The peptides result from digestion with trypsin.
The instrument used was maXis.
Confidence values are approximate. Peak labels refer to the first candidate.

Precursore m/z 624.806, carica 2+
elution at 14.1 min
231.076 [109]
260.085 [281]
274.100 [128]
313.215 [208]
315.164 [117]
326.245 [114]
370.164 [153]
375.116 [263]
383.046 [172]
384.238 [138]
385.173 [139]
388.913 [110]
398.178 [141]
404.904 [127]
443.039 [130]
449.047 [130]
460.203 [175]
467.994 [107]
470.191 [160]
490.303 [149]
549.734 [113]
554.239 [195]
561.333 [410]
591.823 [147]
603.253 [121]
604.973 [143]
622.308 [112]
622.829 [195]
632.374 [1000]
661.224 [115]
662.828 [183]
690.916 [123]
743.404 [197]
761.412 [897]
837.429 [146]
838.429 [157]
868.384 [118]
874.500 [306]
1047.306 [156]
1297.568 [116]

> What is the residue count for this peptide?
It has 12 residues.

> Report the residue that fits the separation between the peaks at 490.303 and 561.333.
Measured gap 71.030 versus residue mass 71.037: a match to alanine (A).

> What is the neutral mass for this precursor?
1247.597 Da; that is (m/z − 1.00728) times 2.

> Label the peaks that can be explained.
y4 = 490.303 | y5 = 561.333 | y6 = 632.374 | y7 = 761.412 | y8 = 874.500 | b3 = 260.085 | b4 = 375.116 | y7-H2O = 743.404 | b5-H2O = 470.191

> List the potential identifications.
SGDDLEAALTTR 99%

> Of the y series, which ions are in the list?
y4, y5, y6, y7 and y8.